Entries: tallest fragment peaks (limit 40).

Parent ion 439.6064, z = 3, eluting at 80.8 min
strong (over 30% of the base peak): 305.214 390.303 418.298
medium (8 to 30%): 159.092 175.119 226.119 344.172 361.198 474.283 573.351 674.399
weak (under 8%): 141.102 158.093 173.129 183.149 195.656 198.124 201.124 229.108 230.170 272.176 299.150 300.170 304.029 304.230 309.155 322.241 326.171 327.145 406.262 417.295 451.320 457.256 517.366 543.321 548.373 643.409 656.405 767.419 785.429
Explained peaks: 418.298: b1 | 390.303: a1 | 305.214: cleaved tag | 175.119: y1 | 474.283: y3 | 159.092: W immonium | 361.198: y2 | 344.172: y2-NH3 | 674.399: y5 | 573.351: y4 | 226.119: PQ internal | 173.129: TV-CO internal | 158.093: y1-NH3 | 785.429: y6-NH3 | 643.409: b3 | 300.170: LW internal | 272.176: LW-CO internal | 201.124: TV internal | 457.256: y3-NH3 | 198.124: PQ-CO internal
Call: [TMTpro]-IPQTVLWR
Posterior probability: 0.99
Elemental formula: C56[13C]7H102N14[15N]2O14 | Intensity explained: 81% | Bond coverage: 6 of 7 | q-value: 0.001 | Neutral mass: 1315.797 Da

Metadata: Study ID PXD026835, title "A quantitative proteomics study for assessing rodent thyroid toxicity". Sample origin: Rattus norvegicus. Sample conditions: strain: Wistar (RjHan:WI), male; material: liver; fraction: 1. Peptides were produced with trypsin as the protease. Instrument: Q Exactive HF; fragmentation: HCD.